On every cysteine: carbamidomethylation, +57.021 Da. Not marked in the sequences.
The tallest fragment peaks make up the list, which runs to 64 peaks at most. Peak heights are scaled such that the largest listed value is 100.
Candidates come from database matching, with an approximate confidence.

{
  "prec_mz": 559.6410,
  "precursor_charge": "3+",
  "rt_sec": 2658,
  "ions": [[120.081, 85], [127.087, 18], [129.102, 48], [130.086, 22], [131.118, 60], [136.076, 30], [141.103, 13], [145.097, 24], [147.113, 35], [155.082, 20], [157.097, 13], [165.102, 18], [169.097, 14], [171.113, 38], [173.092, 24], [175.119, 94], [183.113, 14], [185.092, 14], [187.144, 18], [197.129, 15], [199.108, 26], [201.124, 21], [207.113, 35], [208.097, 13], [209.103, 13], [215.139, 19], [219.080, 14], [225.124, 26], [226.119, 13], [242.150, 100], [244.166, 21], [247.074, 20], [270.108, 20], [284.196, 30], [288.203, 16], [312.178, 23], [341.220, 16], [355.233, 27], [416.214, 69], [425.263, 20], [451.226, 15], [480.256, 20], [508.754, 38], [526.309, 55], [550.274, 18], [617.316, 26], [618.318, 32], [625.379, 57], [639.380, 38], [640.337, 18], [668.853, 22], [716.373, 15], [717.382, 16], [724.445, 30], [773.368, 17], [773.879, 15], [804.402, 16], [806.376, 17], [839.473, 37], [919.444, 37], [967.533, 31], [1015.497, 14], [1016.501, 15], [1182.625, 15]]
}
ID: LQVGPSQQDVVTLHR 0.99
PTMs: none
Chemical formula: C72H121N23O23
Monoisotopic mass: 1675.9006 Da
Matched intensity: 31%
Bonds covered: 12 of 14
Taxon: Myxococcus xanthus
Measured neutral mass: 1675.901 Da
Stretches of unproven order: L1-Q2, S6-Q7
Fragment annotation:
242.150: b2
175.119: y1
625.379: y5
526.309: y4
839.473: y7
967.533: y8
724.445: y6
225.124: b2-NH3
312.178: y2
668.853: y12^2
425.263: y3
640.337: y11^2
341.220: b3
1182.625: y10

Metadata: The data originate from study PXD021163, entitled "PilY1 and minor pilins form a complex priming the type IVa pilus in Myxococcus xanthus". Sample from Myxococcus xanthus DK 1622. Sample details: strain: DK1622 derivative. Proteins were cut into peptides with trypsin. Instrument | Q Exactive.